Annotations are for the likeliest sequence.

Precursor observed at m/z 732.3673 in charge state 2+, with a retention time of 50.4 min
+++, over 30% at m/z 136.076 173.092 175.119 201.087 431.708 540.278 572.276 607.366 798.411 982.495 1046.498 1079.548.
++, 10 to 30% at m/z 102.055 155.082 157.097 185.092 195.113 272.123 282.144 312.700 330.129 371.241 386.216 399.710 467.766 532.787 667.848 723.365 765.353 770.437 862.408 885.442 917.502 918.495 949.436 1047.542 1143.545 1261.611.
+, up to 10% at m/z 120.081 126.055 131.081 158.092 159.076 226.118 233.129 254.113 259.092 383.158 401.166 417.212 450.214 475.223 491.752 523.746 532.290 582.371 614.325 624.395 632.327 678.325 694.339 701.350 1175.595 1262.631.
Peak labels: 175.12 y1, 371.24 y3, 624.40 y5, 467.77 y7++, 532.29 y8++, 632.33 y10++, 667.85 y11++, 201.09 b2, 272.12 b3, 401.17 b4, 158.09 y1-NH3, 607.37 y5-NH3, 770.44 y6-NH3, 917.50 y7-NH3, 1175.60 y9-NH3, 254.11 b3-H2O, 383.16 b4-H2O, 102.06 a1, 173.09 a2, 723.37 precursor-H2O++, 330.13 int. AEE, 120.08 imm. F, 136.08 imm. Y, 532.79 y8++ isotope
Hits:
  EAAEEFYPRPVR | firm
PTMs: none | Theoretical neutral mass: 1462.7205 Da | Intensity explained: 41% | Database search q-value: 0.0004 | Precursor neutral mass: 1462.720 Da | Stretches of unproven order: F6-Y7, P8-R9, P10-V11
Probably co-isolated: SAYPPSPSLDM[Oxidation]AGR [z=2] - 159.08 b2, 450.21 y4, 678.33 y6, 765.35 y7, 862.41 y8, 949.44 y9, 1046.50 y10, 1143.55 y11

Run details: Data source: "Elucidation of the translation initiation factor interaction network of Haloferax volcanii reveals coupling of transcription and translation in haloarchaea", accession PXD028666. Material from Haloferax volcanii was analysed. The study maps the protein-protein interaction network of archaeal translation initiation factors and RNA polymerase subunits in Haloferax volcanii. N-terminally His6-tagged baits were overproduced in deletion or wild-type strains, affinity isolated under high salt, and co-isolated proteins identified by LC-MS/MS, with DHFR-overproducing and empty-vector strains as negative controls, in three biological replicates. Nickel-chelating Sepharose affinity eluates dialyzed, trypsin digested, C18 desalted; nanoLC on 50 cm C18 column, Orbitrap Velos Pro, data-dependent CID or HCD MS/MS; Proteome Discoverer SEQUEST search. Sample conditions: material: cytoplasmic extract, nickel affinity eluate; extract: His6-tag co-affinity isolation, tryptic digest. Peptides were generated by digestion with trypsin. The peptide ions were fragmented by HCD; the mass spectrometer was LTQ Orbitrap Velos.